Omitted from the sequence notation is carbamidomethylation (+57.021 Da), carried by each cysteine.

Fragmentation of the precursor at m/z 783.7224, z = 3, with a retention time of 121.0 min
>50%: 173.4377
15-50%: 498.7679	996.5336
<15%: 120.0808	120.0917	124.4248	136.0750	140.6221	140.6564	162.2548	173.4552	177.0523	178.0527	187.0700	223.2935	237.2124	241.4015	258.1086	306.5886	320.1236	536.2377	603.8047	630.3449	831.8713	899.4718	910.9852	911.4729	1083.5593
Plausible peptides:
  DAAPASQEPSQALSPPAGLAEWR	possible, 60%
Matched peaks:
y9	996.5336
y9^2	498.7679
y8	899.4718
y10	1083.5593
b3	258.1086
b2	187.0700

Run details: The sample is from Mus musculus. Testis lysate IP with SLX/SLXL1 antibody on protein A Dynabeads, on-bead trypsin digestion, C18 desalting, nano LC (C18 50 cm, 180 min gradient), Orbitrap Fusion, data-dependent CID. Cleavage enzyme: trypsin. Dissociation method: HCD.